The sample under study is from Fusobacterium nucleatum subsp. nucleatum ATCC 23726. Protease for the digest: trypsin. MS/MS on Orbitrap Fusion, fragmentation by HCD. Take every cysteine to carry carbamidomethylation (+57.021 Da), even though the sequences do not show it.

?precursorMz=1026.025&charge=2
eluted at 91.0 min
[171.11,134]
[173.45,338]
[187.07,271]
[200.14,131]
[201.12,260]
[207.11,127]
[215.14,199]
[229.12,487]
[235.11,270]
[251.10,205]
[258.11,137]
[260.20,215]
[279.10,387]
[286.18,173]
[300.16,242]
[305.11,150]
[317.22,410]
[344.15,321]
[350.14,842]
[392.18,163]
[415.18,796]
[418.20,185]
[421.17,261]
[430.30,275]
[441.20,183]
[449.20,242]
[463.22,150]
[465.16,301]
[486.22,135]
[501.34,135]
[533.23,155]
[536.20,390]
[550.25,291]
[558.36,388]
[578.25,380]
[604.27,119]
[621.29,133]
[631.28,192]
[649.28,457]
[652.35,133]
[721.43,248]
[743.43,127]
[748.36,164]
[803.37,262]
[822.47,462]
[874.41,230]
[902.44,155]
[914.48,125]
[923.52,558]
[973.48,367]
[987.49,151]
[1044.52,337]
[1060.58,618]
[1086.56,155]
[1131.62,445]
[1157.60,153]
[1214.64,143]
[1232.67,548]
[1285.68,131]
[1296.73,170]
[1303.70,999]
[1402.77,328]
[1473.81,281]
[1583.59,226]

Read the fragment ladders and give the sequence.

The precursor has m/z 1026.025 and charge 2+, which gives a neutral mass of 2050.035 Da.

Reading from the C-terminal end, the y series starts at water plus a proton (19.018):
y2 260.20: +241.18 = possibly K + L/I (order not shown)
y3 317.22: +57.02 = G
y4 430.30: +113.08 = L/I
y5 501.34: +71.04 = A
y6 558.36: +57.02 = G
y7 721.43: +163.07 = Y
y8 822.47: +101.04 = T
y9 923.52: +101.05 = T
y10 1060.58: +137.06 = H
y11 1131.62: +71.04 = A
y12 1232.67: +101.05 = T
y13 1303.70: +71.03 = A
y14 1402.77: +99.07 = V
y15 1473.81: +71.04 = A
The whole peptide (MH+) lies 577.23 above the last y ion, matching an unread stretch

Take a proton (1.007) as the start and read the b series from the N-terminus:
b(n) 187.07: +186.06 = possibly W, or A + D, or E + G (order not shown)
b(n) 300.16: +113.09 = L/I
b(n) 415.18: +115.02 = D
b(n) 578.25: +163.07 = Y
b(n) 649.28: +71.03 = A
b(n) 748.36: +99.08 = V

Combined: <gap 186.06>LDYAVATAHTTYGALG<gap 241.18>. These steps give only the mass of each gap. Read L as L or I.

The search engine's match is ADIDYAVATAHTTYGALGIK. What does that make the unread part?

The gap of 186.06 is AD, calculated 186.064.
The gap of 241.18 is IK, calculated 241.179.
Total: 2050.037 Da calculated, 2050.035 Da from the precursor.

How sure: 0.99
Explained peaks: y13 1303.70, internal DYA 350.14, b4 415.18, y10 1060.58, y9 923.52, y12 1232.67, internal DI 229.12, y8 822.47, b6 649.28, y11 1131.62, y3 317.22, y6 558.36, internal DY 279.10, b5 578.25, y14 1402.77, internal DID 344.15, a5 550.25, y15 1473.81, y4 430.30, b2 187.07, internal YA 235.11, internal DI-CO 201.12, y7 721.43, internal DYAV 449.20, b3 300.16, y2 260.20, internal DY-CO 251.10, b7 748.36, internal IDY 392.18, internal IDYA 463.22, y5 501.34, internal AV 171.11, y13++ 652.35, a6 621.29, y13-H2O 1285.68, internal YA-CO 207.11